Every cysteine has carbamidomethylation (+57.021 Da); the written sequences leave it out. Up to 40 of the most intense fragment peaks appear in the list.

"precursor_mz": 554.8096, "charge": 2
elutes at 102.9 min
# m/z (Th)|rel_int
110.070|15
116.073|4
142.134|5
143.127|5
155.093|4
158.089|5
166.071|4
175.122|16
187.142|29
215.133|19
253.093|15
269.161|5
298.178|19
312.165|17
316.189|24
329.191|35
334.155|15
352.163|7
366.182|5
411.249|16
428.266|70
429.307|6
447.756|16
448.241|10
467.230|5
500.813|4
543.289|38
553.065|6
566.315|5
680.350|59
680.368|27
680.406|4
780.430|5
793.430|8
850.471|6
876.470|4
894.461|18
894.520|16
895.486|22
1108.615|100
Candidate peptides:
- TITLHDVPGR: confident
Modified residues: none
Formula: C48H81N15O15
Monoisotopic mass: 1107.6037 Da
Precursor mass error: +0.9 ppm
Share of listed intensity explained: 68%
Bonds covered: 6 of 9
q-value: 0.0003
Order taken from the database: T1-T3, P8-G9
Peak identities: 110.070 (immonium H); 175.122 (y1); 187.142 (a2); 253.093 (internal HD); 298.178 (b3-H2O); 312.165 (y3-NH3); 316.189 (b3); 329.191 (y3); 352.163 (internal HDV); 366.182 (internal LHD); 428.266 (y4); 467.230 (internal TLHD); 543.289 (y5); 680.350 (y6); 780.430 (b7); 793.430 (y7); 876.470 (y8-H2O); 1108.615 (p)

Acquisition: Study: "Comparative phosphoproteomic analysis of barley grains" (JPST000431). Sample conditions: organism: Hordeum vulgare; material: seed embryo; extract: phosphopeptide enrichment (HAMMOC). Proteins were cut into peptides with trypsin. The mass spectrometer used for acquisition was TripleTOF 5600.